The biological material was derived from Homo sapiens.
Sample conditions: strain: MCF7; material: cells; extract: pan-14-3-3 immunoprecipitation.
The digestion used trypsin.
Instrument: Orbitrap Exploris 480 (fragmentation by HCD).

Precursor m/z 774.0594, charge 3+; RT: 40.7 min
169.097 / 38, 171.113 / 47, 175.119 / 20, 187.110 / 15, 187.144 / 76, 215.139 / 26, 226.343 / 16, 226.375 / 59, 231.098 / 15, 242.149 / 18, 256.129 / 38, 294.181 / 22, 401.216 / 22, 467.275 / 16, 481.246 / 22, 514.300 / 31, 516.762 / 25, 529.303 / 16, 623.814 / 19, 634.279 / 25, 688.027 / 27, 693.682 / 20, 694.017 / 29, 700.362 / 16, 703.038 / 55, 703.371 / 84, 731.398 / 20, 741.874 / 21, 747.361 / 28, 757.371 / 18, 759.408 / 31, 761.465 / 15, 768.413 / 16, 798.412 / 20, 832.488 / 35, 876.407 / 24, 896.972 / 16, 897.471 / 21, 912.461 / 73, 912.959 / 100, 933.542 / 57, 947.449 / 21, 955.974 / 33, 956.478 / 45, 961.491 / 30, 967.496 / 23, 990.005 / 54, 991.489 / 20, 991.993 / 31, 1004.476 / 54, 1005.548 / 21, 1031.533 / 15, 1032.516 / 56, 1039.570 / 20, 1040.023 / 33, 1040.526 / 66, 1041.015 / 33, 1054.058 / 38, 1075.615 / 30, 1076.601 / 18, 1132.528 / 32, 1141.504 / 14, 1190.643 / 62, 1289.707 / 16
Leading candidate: GIAPASPMLGNASNPNKADIPER
Posterior probability: 99%
Modified residues: none
Mass error: -3.3 ppm
Matched intensity: 33%
Cleavages seen: 12 of 22
Taxon: Homo sapiens
Residues the ladder does not order: G1-I2, P7-M8, G10-N14, P15-K17, A18-D19, P21-E22
Peak annotations: y1 175.119; y3 401.216; y4 514.300; y6 700.362; y9 1039.570; y14²⁺ 741.874; y15²⁺ 798.412; y17²⁺ 912.461; y18²⁺ 955.974; y19²⁺ 991.489; y20²⁺ 1040.023; y20³⁺ 693.682; b2 171.113; b3 242.149; y18-NH3²⁺ 947.449; y20³⁺ 13C 694.017; y17²⁺ 13C 912.959; y18²⁺ 13C 956.478; y19²⁺ 13C 991.993; y20²⁺ 13C 1040.526